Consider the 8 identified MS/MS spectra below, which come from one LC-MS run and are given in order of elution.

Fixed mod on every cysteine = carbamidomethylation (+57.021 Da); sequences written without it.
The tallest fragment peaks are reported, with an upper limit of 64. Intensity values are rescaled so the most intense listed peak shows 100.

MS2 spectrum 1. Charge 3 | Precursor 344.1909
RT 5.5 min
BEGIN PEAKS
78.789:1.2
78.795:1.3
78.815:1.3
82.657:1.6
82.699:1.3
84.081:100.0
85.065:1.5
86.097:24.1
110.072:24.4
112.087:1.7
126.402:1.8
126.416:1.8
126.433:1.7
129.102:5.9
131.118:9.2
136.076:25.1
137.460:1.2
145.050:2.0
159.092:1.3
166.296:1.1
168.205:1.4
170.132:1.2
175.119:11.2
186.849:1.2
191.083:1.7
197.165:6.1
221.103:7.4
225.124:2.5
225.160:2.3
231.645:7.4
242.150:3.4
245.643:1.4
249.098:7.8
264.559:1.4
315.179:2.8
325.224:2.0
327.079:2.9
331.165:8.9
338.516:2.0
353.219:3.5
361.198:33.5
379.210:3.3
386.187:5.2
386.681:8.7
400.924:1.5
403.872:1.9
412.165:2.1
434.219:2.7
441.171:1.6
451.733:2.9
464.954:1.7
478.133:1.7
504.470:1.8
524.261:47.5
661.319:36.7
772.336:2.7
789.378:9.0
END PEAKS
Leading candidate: KIQHYWR
Estimated confidence: very high
Calculated monoisotopic mass: 1029.5508 Da; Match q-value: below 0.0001
Matched peaks:
- imm. K-NH3, 84.081
- y3, 524.261
- y4, 661.319
- y2, 361.198
- imm. Y, 136.076
- imm. H, 110.072
- imm. L/I, 86.097
- y1, 175.119
- y5, 789.378
- y4++, 331.165
- y5-NH3++, 386.681
- b3-NH3, 353.219
- internal IQ, 242.150
- internal IQH, 379.210
- y6++, 451.733
- b2-NH3, 225.160
- precursor-NH3+++, 338.516
- imm. R-NH3, 112.087
- b4-NH3++, 245.643
- imm. W, 159.092

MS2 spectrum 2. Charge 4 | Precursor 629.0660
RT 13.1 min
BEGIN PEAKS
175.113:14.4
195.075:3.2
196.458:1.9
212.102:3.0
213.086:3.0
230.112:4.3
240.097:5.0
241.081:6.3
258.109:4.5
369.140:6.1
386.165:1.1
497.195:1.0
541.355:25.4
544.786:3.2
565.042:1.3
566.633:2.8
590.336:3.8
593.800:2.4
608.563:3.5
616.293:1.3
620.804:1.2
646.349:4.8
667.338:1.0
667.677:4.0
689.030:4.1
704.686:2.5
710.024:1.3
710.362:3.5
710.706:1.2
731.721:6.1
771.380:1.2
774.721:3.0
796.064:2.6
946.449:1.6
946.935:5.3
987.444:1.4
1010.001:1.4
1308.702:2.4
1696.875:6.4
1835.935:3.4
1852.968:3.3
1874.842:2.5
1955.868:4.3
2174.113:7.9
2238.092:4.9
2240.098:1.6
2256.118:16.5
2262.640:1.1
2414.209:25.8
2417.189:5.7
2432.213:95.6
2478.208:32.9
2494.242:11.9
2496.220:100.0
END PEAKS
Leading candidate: QEQQM(ox)RPYQEANRAPEPLRR
Estimated confidence: high
Calculated monoisotopic mass: 2512.2353 Da; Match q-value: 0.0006
Matched peaks:
- y4, 541.355
- y18, 2256.118
- y14, 1696.875
- b2-NH3, 241.081
- b3-NH3, 369.140
- b2-H2O, 240.097
- y18-H2O, 2238.092
- y11-NH3++, 646.349
- b2, 258.109
- b16-NH3, 1955.868
- a2, 230.112
- y10++, 590.336
- y12-NH3++, 710.362
- y15-NH3, 1835.935
- y15, 1852.968
- y11, 1308.702
- y17+++, 710.024
- b3, 386.165
- y16+++, 667.338
- b4-NH3, 497.195

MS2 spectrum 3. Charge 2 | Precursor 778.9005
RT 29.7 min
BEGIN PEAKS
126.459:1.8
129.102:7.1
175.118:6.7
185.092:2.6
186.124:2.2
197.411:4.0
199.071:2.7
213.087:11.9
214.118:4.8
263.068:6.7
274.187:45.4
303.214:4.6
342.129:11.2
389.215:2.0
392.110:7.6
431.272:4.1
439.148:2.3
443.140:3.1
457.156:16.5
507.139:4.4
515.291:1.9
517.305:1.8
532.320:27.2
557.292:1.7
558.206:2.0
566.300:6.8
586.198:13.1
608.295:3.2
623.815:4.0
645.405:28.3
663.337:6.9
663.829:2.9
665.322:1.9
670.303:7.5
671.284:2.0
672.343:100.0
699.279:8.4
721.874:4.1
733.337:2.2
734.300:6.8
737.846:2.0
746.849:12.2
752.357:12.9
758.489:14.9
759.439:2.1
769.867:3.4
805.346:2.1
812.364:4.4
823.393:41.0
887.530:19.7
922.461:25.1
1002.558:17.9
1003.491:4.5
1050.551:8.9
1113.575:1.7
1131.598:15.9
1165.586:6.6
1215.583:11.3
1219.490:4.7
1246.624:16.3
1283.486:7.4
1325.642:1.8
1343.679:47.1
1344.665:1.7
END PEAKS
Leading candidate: GGVPDEDEIITQRK
Estimated confidence: very high
Calculated monoisotopic mass: 1555.7842 Da; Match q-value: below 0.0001
Matched peaks:
- y11++, 672.343
- y11, 1343.679
- y5, 645.405
- y4, 532.320
- y7, 887.530
- y8, 1002.558
- internal PDED, 457.156
- y10, 1246.624
- y9, 1131.598
- y6, 758.489
- internal PDEDE, 586.198
- internal PD, 213.087
- internal PDE, 342.129
- internal PDEDEI, 699.279
- y1-H2O, 129.102
- y11-H2O++, 663.337
- y9++, 566.300
- b3, 214.118
- y2, 303.214
- y12++, 721.874
- y3, 431.272
- y10++, 623.815
- y11-NH3++, 663.829
- internal PD-CO, 185.092
- a3, 186.124
- y4-NH3, 515.291
Likely also present: M(ox)DEDKVASFEDVR, charge 2, m/z 778.85; its peaks: y1 175.118, b2 263.068, y2 274.187, y3 389.215, b3 392.110, b4 507.139, y5 665.322, b6 734.300, y6 752.357, y7 823.393, y8 922.461, y9 1050.551, y10 1165.586

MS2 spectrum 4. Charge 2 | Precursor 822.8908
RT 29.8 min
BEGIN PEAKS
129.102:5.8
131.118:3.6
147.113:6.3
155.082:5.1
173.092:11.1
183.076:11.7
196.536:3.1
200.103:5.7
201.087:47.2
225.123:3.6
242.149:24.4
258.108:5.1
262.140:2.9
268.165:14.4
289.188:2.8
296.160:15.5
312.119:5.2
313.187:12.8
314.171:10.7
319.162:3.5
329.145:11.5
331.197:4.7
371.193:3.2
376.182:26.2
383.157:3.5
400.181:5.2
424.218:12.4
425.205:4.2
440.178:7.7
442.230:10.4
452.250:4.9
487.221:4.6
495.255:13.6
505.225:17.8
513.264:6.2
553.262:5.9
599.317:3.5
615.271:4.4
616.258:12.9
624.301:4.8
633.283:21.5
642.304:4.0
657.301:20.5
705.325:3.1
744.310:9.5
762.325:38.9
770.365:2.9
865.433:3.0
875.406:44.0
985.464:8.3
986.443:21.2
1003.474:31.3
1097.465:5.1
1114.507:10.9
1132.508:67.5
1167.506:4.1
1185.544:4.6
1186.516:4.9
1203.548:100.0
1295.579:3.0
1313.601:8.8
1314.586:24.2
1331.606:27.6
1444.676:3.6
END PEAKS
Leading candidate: EAIQAEQLEQEGGDK
Estimated confidence: very high
Calculated monoisotopic mass: 1643.7639 Da; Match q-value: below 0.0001
Matched peaks:
- y11, 1203.548
- y10, 1132.508
- b2, 201.087
- y8, 875.406
- y7, 762.325
- y9, 1003.474
- y12, 1331.606
- y4, 376.182
- internal IQ, 242.149
- y12-NH3, 1314.586
- y6, 633.283
- y9-NH3, 986.443
- y12-H2O++, 657.301
- y5, 505.225
- b3-H2O, 296.160
- b5-H2O, 495.255
- y6-NH3, 616.258
- internal AIQ, 313.187
- b4-H2O, 424.218
- b2-H2O, 183.076
- internal QAE, 329.145
- a2, 173.092
- y10-H2O, 1114.507
- b3, 314.171
- b4, 442.230
- y7-H2O, 744.310
- y12-H2O, 1313.601
- y9-H2O, 985.464
- y1, 147.113
- b5, 513.264
- y1-H2O, 129.102
- internal QA, 200.103
- internal EQ, 258.108
- y11-NH3, 1186.516
- b6-H2O, 624.301
- y11-H2O, 1185.544
- y6-H2O, 615.271
- b4-NH3, 425.205
- b6, 642.304
- y13, 1444.676
- y3, 319.162
- internal EQL, 371.193
- b8-H2O, 865.433
- b7, 770.365
- y2, 262.140

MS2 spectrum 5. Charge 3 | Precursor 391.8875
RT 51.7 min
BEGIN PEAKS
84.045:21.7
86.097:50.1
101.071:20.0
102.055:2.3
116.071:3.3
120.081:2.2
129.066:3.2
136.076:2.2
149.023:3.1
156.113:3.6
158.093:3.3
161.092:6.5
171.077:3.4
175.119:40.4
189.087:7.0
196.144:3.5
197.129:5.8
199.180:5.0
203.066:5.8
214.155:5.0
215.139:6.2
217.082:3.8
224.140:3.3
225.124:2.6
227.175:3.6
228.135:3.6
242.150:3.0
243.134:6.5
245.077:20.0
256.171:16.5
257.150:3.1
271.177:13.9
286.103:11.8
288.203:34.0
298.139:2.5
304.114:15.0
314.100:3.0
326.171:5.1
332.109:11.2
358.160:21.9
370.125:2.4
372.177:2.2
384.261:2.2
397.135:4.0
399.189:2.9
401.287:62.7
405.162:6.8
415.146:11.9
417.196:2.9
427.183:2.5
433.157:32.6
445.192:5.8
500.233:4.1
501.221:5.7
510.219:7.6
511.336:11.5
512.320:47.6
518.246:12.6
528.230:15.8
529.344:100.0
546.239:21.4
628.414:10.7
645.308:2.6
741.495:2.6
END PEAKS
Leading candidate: TSDELVQIIR
Estimated confidence: very high
Calculated monoisotopic mass: 1172.6401 Da; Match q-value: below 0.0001
Matched peaks:
- y4, 529.344
- y3, 401.287
- imm. L/I, 86.097
- y4-NH3, 512.320
- y1, 175.119
- y2, 288.203
- b4, 433.157
- internal DEL, 358.160
- imm. E-H2O, 84.045
- b5, 546.239
- internal DE, 245.077
- imm. Q, 101.071
- b5-H2O, 528.230
- b3, 304.114
- y2-NH3, 271.177
- a5, 518.246
- b4-H2O, 415.146
- b3-H2O, 286.103
- y4-H2O, 511.336
- internal SDE, 332.109
- y5, 628.414
- b2, 189.087
- a4, 405.162
- internal EL, 243.134
- a2, 161.092
- internal EL-CO, 215.139
- internal SD, 203.066
- internal SDEL, 445.192
- internal II-CO, 199.180
- internal QI-CO, 214.155
- internal DE-CO, 217.082
- internal VQ, 228.135
- internal II, 227.175
- b2-H2O, 171.077
- y1-NH3, 158.093
- internal SDE-H2O, 314.100
- internal QI, 242.150
- b6, 645.308
- internal EL-H2O, 225.124
- y6, 741.495
- imm. E, 102.055
- y3-NH3, 384.261

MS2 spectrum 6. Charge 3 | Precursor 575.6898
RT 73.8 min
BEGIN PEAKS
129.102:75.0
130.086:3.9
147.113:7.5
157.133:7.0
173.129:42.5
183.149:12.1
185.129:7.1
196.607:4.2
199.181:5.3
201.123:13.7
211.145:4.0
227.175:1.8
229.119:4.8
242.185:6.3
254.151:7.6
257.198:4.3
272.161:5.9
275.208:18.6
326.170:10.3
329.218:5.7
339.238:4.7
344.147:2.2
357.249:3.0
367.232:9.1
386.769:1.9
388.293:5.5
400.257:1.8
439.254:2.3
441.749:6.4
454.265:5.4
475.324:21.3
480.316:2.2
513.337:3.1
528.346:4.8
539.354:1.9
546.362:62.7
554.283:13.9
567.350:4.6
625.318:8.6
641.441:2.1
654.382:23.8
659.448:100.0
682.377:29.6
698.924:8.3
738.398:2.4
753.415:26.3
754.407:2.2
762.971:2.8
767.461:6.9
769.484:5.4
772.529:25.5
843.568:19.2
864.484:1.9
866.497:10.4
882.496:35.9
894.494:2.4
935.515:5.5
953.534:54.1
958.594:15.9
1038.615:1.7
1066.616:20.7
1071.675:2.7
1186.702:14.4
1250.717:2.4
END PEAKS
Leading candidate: SIKPIDLDAIIASIKK
Estimated confidence: very high
Calculated monoisotopic mass: 1724.0448 Da; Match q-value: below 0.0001
Matched peaks:
- y6, 659.448
- y1-H2O, 129.102
- y5, 546.362
- b9, 953.534
- a2, 173.129
- b8, 882.496
- y7, 772.529
- b6, 654.382
- y4, 475.324
- b10, 1066.616
- y8, 843.568
- y2, 275.208
- y9, 958.594
- y11, 1186.702
- internal PIDLD, 554.283
- b2, 201.123
- internal PI-CO, 183.149
- internal PID, 326.170
- internal PIDLDA, 625.318
- y13++, 698.924
- internal IAS-H2O, 254.151
- y1, 147.113
- internal AI, 185.129
- internal AI-CO, 157.133
- b7, 767.461
- b8++, 441.749
- internal IK, 242.185
- internal IAS, 272.161
- b3, 329.218
- b9-H2O, 935.515
- y3, 388.293
- internal KPID, 454.265
- internal II-CO, 199.181
- internal ID, 229.119
- y5-H2O, 528.346
- internal IKP, 339.238
- y2-H2O, 257.198
- internal PI, 211.145
- y1-NH3, 130.086
- y14++, 762.971
- y10, 1071.675
- internal PIDL, 439.254
- internal DLD, 344.147
- y6-H2O, 641.441
- b8-H2O, 864.484
- y7++, 386.769
- b5, 539.354
- internal II, 227.175
- internal ASIK, 400.257
- a10, 1038.615

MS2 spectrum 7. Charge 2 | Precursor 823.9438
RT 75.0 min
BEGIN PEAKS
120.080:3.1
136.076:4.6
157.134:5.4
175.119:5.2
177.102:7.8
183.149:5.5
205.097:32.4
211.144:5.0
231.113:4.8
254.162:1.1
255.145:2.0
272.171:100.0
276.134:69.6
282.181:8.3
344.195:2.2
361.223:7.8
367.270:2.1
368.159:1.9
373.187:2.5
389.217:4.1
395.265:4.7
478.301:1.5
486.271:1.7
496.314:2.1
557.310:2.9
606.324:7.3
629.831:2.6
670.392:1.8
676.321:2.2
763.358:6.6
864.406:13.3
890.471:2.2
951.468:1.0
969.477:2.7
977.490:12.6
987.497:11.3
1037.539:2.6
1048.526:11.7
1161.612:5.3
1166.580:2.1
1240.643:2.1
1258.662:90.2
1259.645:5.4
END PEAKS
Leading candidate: GFAIPLALTSTSTDPR
Estimated confidence: very high
Calculated monoisotopic mass: 1645.8675 Da; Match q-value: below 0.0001
Matched peaks:
- y2, 272.171
- y12, 1258.662
- b3, 276.134
- b2, 205.097
- y8, 864.406
- y9, 977.490
- y10, 1048.526
- internal AIP, 282.181
- a2, 177.102
- a4, 361.223
- y7, 763.358
- internal IP-CO, 183.149
- y11, 1161.612
- y1, 175.119
- internal IP, 211.144
- internal AIPL, 395.265
- b4, 389.217
- imm. F, 120.080
- y12++, 629.831
- y6, 676.321
- y12-H2O, 1240.643
- internal PLALT, 496.314
- y2-NH3, 255.145
- b7, 670.392
- b5, 486.271
- y2-H2O, 254.162
Likely also present: FGYIEFGQVPQFSK, charge 2, m/z 823.92; its peaks: b3 368.159, y5 606.324, y8 890.471, y9 1037.539, y10 1166.580

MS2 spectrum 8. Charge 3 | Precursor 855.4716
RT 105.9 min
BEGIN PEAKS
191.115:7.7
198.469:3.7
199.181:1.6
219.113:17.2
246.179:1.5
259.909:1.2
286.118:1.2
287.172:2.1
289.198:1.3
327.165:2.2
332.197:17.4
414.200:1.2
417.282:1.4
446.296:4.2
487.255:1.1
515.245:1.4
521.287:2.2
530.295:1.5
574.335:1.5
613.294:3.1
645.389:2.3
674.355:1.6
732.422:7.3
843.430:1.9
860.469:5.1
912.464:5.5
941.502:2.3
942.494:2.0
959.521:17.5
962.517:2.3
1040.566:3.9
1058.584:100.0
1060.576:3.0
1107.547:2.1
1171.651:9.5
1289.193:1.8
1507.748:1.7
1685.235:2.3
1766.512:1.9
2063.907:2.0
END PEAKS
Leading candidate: AFLITEANVFSSLLPTQSAQSLVK
Estimated confidence: high
Calculated monoisotopic mass: 2563.3898 Da; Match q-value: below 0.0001
Matched peaks:
- y10, 1058.584
- b9, 959.521
- b3, 332.197
- b2, 219.113
- y11, 1171.651
- a2, 191.115
- y7, 732.422
- y8, 860.469
- y4, 446.296
- y10-H2O, 1040.566
- internal PTQSAQ, 613.294
- y20++, 1060.576
- y6, 645.389
- b9-H2O, 941.502
- y10-NH3++, 521.287
- internal PTQ, 327.165
- b9-NH3, 942.494
- b8-NH3, 843.430
- y2, 246.179
- internal EANV, 414.200

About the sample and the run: The sample was obtained from Sordaria macrospora. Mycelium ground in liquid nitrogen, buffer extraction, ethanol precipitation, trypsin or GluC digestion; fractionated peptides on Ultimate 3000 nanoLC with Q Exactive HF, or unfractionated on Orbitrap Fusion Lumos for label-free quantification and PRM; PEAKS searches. The sample: strain: R19027 (wild type); genotype: wild type; genome: PRJNA391581; material: mycelium; time: 7 days; medium: BMM liquid medium; method: trypsin digestion, pH 8. Digestion was done with trypsin.